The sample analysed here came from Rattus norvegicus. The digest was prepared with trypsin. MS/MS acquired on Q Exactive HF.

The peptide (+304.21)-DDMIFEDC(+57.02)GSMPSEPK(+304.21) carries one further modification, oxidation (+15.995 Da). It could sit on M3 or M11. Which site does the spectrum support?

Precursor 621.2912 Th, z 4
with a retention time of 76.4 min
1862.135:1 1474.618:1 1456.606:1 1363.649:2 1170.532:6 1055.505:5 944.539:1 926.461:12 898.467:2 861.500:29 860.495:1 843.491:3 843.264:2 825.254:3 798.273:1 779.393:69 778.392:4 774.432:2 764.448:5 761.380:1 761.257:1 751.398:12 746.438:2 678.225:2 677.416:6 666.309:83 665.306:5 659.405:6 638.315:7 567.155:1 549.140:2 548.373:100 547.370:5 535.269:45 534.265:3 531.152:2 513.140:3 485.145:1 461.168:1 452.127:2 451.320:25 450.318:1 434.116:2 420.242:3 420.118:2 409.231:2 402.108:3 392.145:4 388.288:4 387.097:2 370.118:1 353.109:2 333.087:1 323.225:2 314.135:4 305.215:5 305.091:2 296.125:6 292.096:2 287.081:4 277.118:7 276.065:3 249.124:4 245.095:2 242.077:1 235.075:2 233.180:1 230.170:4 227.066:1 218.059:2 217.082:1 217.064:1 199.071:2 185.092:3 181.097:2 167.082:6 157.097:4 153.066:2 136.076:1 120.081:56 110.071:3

With the modification at M11, the peptide reads (+304.21)-DDMIFEDC(+57.02)GSM(+15.99)PSEPK(+304.21). Modification at M11 explains b3 at 666.309, b4 at 779.393 and b5 at 926.461; modification at M3 does not.

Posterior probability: 99%
Fragment matches: 548.373 [y2], 666.309 [b3], 779.393 [b4], 120.081 [imm(F)], 535.269 [b2], 861.500 [y5], 451.320 [y1], 926.461 [b5], 751.398 [a4], 638.315 [a3], 277.118 [internal FE], 659.405 [y3-H2O], 677.416 [y3], 1170.532 [b7], 296.125 [internal PSE-H2O], 167.082 [internal PS-H2O], 764.448 [y4], 1055.505 [b6], 305.215 [tag ion], 314.135 [internal PSE], 157.097 [internal PS-CO], 249.124 [internal FE-CO], 392.145 [internal FED], 287.081 [internal C(+57.02)GS-H2O], 185.092 [internal PS], 843.491 [y5-H2O], 420.242 [b1], 276.065 [internal DC(+57.02)], 199.071 [internal SE-H2O], 305.091 [internal C(+57.02)GS], 452.127 [internal C(+57.02)GSM(+15.99)], 898.467 [a5], 235.075 [internal SM(+15.99)], 746.438 [y4-H2O], 1363.649 [y10-CH4SO], 292.096 [internal GSM(+15.99)], 420.118 [internal DC(+57.02)GS], 245.095 [internal M(+15.99)P], 218.059 [internal C(+57.02)G], 217.064 [internal SM(+15.99)-H2O], 944.539 [y6-CH4SO], 333.087 [internal DC(+57.02)G], 1456.606 [b10-H2O], 761.380 [b4-H2O], 1474.618 [b10], 461.168 [internal M(+15.99)PSE], 217.082 [internal SE]